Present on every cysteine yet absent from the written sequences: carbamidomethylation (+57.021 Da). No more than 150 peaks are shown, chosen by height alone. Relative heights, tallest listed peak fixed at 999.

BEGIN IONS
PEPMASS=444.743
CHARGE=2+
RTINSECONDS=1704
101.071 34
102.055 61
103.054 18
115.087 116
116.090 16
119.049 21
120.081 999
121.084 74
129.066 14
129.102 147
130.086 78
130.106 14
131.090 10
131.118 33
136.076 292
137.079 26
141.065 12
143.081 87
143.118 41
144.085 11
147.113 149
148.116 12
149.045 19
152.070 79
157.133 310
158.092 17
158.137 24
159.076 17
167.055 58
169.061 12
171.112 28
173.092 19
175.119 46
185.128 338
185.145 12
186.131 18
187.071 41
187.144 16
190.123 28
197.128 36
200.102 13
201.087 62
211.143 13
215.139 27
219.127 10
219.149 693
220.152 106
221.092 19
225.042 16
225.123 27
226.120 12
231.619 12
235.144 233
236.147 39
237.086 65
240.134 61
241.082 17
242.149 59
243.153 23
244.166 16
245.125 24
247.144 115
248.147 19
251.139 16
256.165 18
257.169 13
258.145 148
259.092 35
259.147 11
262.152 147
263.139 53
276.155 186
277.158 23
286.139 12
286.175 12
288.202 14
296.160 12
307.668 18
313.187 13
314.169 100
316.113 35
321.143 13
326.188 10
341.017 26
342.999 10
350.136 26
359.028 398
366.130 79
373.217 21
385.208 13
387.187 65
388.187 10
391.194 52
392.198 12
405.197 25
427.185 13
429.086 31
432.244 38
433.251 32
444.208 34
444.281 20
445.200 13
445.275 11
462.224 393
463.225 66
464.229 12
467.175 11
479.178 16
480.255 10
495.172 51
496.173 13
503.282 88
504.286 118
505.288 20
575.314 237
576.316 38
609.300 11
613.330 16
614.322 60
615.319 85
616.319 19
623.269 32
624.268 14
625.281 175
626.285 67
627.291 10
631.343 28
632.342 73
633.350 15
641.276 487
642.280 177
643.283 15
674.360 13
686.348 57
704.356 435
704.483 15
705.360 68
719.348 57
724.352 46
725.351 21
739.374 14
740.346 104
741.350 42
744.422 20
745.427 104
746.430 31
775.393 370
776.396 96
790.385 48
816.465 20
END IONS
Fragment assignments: 175.12: y1+ +R, 262.15: y2+ +S, 391.19: y3+ +E, 462.22: y4+ +A, 231.62: y4++, 575.31: y5+ +L, 704.36: y6+ +E, 775.39: y7+ +A, 185.13: b2+ +IA, 314.17: b3+ +E, 158.09: y1-NH3+, 245.13: y2-NH3+, 686.35: y6-H2O+, 296.16: b3-H2O+, 157.13: a2+, 286.18: a3+, 385.21: AELA internal, 102.06: Imm-E, 158.14: a2+ M+1, 186.13: b2+ M+1, 392.20: y3+ M+1, 463.23: y4+ M+1, 464.23: y4+ M+2, 576.32: y5+ M+1, 705.36: y6+ M+1, 776.40: y7+ M+1
Peptide matches:
1. IAELAESR, almost certain
Modified residues: none | Formula: C37H65N11O14 | Intensity explained: 27% | Backbone bonds with an ion: 7 of 7 | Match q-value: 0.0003 | Measured neutral mass: 887.471 Da | Residues whose order the peaks leave open: none
Apparently also in the isolation window: AALQAGIDK, charge 2, m/z 443.75; its peaks: 143.08: b2+, 147.11: y1+, 256.17: b3+, 432.24: y4+, 503.28: y5+, 631.34: y6+, 744.42: y7+

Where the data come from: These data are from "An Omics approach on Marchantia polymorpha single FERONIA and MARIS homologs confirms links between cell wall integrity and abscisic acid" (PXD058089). The sample derives from Marchantia polymorpha. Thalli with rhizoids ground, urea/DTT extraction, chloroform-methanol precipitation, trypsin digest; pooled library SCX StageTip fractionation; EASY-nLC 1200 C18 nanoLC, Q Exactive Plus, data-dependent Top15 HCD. The sample: run type: fraction series; material: thallus with rhizoids; pooled conditions: Tak-1, Tak-2, Mpfer-1, Mpmri-1; extract: strong cation exchange fractionation; fraction: SCX fraction 5. The proteins had been digested by trypsin. The spectra come from Q Exactive Plus, and fragmentation was by HCD.